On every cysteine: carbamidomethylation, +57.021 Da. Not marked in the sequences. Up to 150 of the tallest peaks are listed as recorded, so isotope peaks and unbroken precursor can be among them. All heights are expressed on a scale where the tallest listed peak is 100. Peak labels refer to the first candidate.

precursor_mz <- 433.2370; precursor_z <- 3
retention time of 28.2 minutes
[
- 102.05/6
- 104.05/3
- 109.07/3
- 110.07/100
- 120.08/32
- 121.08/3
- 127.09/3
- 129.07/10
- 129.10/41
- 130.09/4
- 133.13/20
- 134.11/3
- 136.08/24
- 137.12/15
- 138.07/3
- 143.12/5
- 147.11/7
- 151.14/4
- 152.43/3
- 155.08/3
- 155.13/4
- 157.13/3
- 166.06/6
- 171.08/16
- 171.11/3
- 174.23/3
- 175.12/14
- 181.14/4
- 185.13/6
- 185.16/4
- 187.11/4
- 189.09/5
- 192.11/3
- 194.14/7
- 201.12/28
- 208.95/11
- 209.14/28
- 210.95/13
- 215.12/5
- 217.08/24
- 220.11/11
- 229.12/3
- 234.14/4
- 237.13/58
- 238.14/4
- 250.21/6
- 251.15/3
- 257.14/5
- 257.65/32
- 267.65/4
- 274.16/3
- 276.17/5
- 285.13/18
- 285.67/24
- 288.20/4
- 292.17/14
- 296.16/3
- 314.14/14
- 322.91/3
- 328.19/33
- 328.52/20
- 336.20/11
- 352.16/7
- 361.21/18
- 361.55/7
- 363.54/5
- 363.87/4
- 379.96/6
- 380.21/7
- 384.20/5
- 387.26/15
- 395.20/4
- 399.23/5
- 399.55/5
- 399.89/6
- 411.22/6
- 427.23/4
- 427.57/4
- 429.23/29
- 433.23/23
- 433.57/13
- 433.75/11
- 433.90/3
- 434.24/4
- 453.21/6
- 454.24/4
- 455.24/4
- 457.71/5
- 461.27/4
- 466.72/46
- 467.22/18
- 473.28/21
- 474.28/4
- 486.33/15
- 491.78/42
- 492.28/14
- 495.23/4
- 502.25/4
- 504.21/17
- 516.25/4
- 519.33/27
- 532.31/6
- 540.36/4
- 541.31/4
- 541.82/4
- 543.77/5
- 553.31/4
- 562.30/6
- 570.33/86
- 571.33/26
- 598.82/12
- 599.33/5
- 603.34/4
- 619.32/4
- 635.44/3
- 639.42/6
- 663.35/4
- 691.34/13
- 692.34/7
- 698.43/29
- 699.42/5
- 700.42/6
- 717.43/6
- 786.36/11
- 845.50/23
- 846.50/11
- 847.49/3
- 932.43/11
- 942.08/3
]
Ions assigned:
175.12,y1 +R
288.20,y2 +I
473.28,y4 +GQ
570.33,y5 +P
285.67,y5++
698.43,y6 +K
845.50,y7 +F
491.78,y8++ +H
328.19,y8+++
541.31,y9++ +V
361.21,y9+++
598.82,y10++ +D
399.55,y10+++
217.08,b2 +TD
453.21,b4 +VH
562.30,b10++
399.23,y3-NH3
553.31,y5-NH3
189.09,a2
427.23,p-H2O+++
433.23,p+++
352.16,internal DVH
384.20,internal VHF
110.07,H immonium
120.08,F immonium
121.08,F immonium isotope
328.52,y8+++ isotope
361.55,y9+++ isotope
399.89,y10+++ isotope
427.57,p-H2O+++ isotope
433.57,p+++ isotope
492.28,y8++ isotope
541.82,y9++ isotope
571.33,y5 isotope
599.33,y10++ isotope
846.50,y7 isotope
Likeliest peptide: TDVHFKPGQIR
Assignment confidence: 99%
Mods: none | Share of listed intensity explained: 43% | From protein: Tripeptidyl-peptidase 2 (TPP2, P29144) | Residues: 650-660

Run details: The sample was sourced from Homo sapiens. Experimental condition: extract: whole proteome; method: triplex SILAC (light/medium/heavy), basic reversed-phase fractionation, Q Exactive; silac mix: light lenalidomide 1 uM, medium lenalidomide 10 uM, heavy DMSO; fraction: 22. MS/MS fragmentation: HCD.